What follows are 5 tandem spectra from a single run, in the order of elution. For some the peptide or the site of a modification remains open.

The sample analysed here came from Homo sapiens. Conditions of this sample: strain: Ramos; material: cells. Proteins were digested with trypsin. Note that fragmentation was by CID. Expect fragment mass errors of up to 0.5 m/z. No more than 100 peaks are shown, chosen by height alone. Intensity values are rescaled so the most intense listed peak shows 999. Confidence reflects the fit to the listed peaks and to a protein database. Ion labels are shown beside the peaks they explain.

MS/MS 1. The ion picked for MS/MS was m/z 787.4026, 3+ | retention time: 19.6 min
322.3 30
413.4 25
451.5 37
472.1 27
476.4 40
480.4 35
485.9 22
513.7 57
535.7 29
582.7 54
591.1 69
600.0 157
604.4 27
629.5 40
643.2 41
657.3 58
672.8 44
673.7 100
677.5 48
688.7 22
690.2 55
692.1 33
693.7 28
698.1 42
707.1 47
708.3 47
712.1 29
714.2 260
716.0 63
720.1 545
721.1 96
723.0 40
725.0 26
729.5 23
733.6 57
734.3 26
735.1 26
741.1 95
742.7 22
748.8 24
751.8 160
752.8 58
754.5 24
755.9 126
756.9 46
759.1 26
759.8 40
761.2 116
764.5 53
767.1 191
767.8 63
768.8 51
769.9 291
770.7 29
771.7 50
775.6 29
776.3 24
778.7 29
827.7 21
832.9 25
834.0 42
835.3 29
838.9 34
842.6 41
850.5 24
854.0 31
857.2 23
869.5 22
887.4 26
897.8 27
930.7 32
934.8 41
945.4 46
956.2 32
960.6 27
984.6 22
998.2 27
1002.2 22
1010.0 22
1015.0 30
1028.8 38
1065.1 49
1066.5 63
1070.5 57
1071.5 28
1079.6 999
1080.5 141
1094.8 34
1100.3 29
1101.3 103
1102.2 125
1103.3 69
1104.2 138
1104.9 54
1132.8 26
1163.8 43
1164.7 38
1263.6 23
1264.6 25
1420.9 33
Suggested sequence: not identified

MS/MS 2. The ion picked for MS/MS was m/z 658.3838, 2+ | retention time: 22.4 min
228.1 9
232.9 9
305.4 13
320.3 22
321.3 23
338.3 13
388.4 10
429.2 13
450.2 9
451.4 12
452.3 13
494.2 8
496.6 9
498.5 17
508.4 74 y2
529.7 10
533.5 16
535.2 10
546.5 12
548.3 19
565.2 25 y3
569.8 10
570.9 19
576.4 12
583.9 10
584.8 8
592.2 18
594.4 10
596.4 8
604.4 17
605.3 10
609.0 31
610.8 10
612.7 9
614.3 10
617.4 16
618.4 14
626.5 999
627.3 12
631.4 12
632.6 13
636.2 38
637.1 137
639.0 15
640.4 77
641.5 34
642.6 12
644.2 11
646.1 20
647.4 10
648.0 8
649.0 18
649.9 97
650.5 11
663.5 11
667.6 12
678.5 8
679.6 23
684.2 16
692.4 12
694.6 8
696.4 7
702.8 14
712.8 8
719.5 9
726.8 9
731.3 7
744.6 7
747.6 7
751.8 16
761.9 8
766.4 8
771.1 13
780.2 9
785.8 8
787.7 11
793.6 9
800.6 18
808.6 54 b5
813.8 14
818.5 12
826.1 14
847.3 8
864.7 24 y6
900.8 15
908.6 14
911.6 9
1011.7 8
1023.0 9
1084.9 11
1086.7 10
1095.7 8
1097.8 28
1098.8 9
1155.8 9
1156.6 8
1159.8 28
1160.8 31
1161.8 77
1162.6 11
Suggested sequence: [+304.2071]-M[+15.9949]PTTGK[+304.2071]G
Probability correct: 0.40

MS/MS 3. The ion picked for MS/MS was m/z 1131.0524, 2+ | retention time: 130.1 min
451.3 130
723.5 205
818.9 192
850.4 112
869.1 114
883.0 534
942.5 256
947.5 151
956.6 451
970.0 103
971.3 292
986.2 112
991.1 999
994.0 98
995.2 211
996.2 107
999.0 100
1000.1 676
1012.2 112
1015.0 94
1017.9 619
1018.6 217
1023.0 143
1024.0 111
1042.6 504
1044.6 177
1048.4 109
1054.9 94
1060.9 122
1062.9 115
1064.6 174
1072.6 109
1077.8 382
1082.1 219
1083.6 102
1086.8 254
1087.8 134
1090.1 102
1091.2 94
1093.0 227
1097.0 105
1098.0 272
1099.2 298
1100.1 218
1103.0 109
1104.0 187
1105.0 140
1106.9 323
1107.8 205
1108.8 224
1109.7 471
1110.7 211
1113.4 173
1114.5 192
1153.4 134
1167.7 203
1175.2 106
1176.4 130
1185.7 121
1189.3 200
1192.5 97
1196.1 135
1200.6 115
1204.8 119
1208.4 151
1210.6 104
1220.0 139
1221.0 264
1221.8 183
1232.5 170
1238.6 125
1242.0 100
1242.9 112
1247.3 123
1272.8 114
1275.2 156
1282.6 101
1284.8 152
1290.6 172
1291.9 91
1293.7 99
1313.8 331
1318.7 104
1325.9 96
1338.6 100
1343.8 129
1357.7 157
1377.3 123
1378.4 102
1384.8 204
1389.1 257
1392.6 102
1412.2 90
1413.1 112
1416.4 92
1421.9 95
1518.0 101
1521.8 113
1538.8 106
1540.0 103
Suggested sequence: unassigned

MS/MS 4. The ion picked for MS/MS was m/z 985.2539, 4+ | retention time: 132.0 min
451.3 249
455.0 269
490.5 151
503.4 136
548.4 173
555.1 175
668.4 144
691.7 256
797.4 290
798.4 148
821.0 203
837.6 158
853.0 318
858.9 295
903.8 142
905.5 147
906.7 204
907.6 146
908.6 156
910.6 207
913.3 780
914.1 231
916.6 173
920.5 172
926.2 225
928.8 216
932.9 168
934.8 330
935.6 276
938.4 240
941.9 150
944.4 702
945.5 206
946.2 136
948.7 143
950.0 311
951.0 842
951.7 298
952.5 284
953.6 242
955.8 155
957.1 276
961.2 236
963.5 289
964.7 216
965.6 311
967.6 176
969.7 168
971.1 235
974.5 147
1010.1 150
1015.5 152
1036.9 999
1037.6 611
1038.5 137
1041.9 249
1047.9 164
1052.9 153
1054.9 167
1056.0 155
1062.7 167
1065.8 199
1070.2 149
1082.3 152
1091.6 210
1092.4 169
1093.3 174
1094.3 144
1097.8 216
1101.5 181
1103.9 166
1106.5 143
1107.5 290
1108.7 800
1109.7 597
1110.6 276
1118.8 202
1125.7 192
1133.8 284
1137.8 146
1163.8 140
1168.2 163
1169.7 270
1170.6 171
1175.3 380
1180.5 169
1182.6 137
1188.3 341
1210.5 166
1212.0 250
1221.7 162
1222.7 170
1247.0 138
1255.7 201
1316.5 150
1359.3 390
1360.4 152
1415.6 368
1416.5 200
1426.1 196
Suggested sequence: unassigned

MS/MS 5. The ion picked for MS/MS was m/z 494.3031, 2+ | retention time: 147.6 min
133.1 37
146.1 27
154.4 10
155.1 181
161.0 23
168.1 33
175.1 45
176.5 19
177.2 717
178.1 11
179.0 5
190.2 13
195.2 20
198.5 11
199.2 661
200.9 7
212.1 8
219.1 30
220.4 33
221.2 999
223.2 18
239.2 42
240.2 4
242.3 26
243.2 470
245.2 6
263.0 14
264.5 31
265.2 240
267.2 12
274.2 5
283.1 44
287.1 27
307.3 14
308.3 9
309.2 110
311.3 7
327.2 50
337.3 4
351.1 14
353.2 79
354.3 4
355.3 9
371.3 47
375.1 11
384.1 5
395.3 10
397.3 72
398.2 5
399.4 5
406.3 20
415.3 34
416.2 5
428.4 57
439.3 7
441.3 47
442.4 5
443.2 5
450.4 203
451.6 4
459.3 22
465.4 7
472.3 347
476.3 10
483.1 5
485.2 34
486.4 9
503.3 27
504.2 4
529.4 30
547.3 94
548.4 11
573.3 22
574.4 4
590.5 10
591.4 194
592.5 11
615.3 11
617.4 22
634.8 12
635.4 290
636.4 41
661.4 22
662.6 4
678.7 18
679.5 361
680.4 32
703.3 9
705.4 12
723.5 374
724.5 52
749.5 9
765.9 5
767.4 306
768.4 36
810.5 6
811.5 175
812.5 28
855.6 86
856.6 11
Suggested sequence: none found